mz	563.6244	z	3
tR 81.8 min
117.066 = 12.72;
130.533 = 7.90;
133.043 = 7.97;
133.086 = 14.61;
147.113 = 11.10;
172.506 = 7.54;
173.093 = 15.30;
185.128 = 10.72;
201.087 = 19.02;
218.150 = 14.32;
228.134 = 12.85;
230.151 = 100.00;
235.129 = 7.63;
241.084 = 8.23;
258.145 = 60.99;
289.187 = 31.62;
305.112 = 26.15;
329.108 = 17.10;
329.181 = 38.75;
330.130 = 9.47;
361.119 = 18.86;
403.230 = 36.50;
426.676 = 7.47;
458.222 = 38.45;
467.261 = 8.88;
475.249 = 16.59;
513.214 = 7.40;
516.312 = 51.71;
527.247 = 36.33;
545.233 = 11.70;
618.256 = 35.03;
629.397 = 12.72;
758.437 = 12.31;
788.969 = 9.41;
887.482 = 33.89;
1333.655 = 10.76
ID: (+57.02)-SIAEC(+57.02)LAEELINAAK
P(correct): 0.75
Measured neutral mass: 1687.851 Da
Fragment ions: 230.151 (a(2)) | 258.145 (b(2)) | 516.312 (y(5)) | 329.181 (b(3)) | 458.222 (b(4)) | 403.230 (y(4)) | 618.256 (b(5)) | 887.482 (y(8)) | 289.187 (y(3)) | 201.087 (AE internal) | 361.119 (AEC(+57.02) internal) | 173.093 (AE-CO internal) | 218.150 (y(2)) | 228.134 (IN internal) | 117.066 (a(1)) | 629.397 (y(6)) | 758.437 (y(7)) | 147.113 (y(1)) | 185.128 (IA internal) | 330.130 (AEE internal) | 133.043 (C(cam) immonium)

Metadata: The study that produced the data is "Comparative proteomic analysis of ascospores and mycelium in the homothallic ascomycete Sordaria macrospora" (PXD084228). The material is from Sordaria macrospora. Conditions of this sample: genotype: wild type; medium: SWG medium. Enzyme: trypsin. MS2 spectra: HCD, acquired on Q Exactive HF.